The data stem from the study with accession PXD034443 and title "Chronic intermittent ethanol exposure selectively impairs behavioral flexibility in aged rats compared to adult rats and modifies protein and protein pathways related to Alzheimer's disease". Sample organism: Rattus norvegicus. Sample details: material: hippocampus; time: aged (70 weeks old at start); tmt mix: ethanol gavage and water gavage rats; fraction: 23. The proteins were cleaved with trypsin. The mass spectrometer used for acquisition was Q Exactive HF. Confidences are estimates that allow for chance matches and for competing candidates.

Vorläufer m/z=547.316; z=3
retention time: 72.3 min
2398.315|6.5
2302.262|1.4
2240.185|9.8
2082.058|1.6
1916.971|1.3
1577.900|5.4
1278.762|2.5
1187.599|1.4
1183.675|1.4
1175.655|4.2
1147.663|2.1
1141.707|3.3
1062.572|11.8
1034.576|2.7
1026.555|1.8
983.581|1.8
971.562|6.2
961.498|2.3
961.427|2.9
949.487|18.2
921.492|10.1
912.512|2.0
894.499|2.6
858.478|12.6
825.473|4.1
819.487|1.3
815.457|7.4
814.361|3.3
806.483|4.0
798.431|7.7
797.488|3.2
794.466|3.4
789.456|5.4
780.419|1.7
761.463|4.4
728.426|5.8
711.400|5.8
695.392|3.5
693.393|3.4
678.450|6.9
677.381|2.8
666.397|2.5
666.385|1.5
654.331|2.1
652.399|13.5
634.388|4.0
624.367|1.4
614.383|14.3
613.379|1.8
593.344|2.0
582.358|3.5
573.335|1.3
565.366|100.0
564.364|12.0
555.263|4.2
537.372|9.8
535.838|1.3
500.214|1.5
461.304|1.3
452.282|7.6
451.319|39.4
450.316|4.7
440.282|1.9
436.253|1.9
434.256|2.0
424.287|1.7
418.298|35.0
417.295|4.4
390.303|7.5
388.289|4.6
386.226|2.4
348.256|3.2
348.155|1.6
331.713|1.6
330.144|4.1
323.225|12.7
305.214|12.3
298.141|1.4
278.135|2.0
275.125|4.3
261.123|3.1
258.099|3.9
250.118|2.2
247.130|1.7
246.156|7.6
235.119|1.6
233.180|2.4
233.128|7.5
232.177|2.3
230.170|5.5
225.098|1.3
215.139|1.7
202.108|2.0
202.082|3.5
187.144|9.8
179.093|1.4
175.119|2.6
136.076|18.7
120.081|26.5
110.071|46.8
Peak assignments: 451.319 = y1 +K[TMTpro], 614.383 = y2 +Y, 728.426 = y3 +N, 815.457 = y4 +S, 418.298 = b1 +[TMTpro]-L, 565.366 = b2 +F, 912.512 = b5 +PYS, 1026.555 = b6 +N, 711.400 = y3-NH3, 798.431 = y4-NH3, 961.498 = y5-NH3, 894.499 = b5-H2O, 390.303 = a1, 537.372 = a2, 202.082 = int SN, 233.128 = int PY-CO, 261.123 = int PY, 330.144 = int PYS-H2O, 348.155 = int PYS, 120.081 = immonium F, 136.076 = immonium Y, 305.214 = cleaved tag
Candidates, best first:
1. [TMTpro]-LFPYSNYK[TMTpro] - 99%
Modifications: a TMTpro tag on the N-terminus and a TMTpro tag on K8
Chemical formula: C67[13C]14H120N12[15N]4O19
Calculated monoisotopic mass: 1638.9267 Da
Intensity explained: 47%
Observed mass: 1638.926 Da
Residues the ladder does not order: P3-Y4
Probable co-eluting peptide: [TMTpro]-FLLFC[Carbamidomethyl]VHGDAR, 3+, precursor 546.96. Ions: 175.119 = y1, 246.156 = y2, 555.263 = y5, 654.331 = y6, 678.450 = b3, 814.361 = y7, 961.427 = y8, 1187.599 = y10